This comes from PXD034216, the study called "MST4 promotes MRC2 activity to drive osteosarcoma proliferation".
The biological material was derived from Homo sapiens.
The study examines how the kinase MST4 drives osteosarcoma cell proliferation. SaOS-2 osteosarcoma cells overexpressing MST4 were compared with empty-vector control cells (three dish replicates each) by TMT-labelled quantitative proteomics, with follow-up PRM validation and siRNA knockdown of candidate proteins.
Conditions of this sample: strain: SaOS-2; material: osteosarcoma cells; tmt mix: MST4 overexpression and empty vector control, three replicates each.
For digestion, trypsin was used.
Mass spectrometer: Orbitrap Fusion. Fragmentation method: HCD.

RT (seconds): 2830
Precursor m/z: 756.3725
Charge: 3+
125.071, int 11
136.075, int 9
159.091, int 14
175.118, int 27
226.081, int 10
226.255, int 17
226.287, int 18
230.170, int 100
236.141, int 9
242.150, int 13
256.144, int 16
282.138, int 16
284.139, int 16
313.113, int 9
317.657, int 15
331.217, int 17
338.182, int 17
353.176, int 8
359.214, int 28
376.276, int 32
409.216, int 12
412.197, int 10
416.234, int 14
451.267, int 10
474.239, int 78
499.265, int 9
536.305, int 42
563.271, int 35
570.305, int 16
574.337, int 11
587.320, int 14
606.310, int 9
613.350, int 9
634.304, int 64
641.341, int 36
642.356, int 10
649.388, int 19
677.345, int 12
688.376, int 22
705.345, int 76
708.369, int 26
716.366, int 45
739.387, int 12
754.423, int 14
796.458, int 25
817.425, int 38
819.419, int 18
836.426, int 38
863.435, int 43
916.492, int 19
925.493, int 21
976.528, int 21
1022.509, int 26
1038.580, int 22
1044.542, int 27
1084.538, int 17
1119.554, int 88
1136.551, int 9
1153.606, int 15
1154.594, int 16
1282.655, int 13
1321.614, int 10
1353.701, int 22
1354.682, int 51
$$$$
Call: (tmt)-EGM(ox)AALQSDPWQQELYR [99%]
Modifications: a TMT 6/10/11-plex tag on the N-terminus and oxidation on M3
Theoretical neutral mass: 2266.0891 Da
Explained intensity: 42%
Cleavages seen: 13 of 16
From protein: Very long-chain specific acyl-CoA dehydrogenase, mitochondrial (ACADVL, P49748)
Residues the ladder does not order: L6-Q7, S8-D9, Q13-E14
Fragment assignments: 230.170: intact tag | 1119.554: y8+ | 705.345: b5+ | 634.304: b4+ | 836.426: y6+ | 563.271: b3+ | 359.214: b1+ | 175.118: y1+ | 708.369: y5+ | 1022.509: y7+ | 331.217: a1+ | 338.182: y2+ | 570.305: b4-CH4SO+ | 159.091: immonium W | 416.234: b2+ | 677.345: a5+ | 451.267: y3+ | 412.197: internal PWQ | 1321.614: y10+ | 606.310: a4+ | 136.075: immonium Y